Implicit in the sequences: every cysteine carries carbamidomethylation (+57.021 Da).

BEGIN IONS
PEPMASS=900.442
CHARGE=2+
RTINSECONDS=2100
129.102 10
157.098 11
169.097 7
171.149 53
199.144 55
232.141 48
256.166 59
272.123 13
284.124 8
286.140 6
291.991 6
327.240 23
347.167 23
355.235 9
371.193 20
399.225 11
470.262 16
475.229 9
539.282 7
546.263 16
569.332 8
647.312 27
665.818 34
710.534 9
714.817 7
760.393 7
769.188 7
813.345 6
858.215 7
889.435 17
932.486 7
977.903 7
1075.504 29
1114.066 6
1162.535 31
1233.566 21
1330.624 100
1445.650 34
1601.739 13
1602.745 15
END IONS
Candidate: VVGVDPASGEEITAQN(deam)GR
How sure: 99%
Modifications: deamidation on N16
Calculated mass: 1798.8697 Da
Taxon: Mycobacterium tuberculosis
Measured neutral mass: 1798.869 Da
Residues whose order the peaks leave open: G9-E10, G17-R18
Interpreted peaks: 129.10 [int(VG-CO)]; 157.10 [int(VG)]; 169.10 [int(PA)]; 171.15 [a2+]; 199.14 [b2+]; 232.14 [y2+]; 256.17 [b3+]; 272.12 [int(GVD)]; 284.12 [int(DPA)]; 327.24 [a4+]; 347.17 [y3+]; 355.24 [b4+]; 371.19 [int(VGVD)]; 470.26 [b5+]; 475.23 [y4+]; 546.26 [y5+]; 647.31 [y6+]; 665.82 [y13++]; 714.82 [y14-NH3++]; 760.39 [y7+]; 889.44 [y8+]; 1075.50 [y10+]; 1162.54 [y11+]; 1233.57 [y12+]; 1330.62 [y13+]; 1445.65 [y14+]; 1601.74 [y16+]; 1602.75 [y16+ M+1]

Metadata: Species listed for the study: Homo sapiens and Mycobacterium tuberculosis H37Rv. Conditions of this sample: material: exhaled breath condensate; extract: total protein, trypsin digest. Proteins were digested with trypsin. Data acquired on Q Exactive HF-X.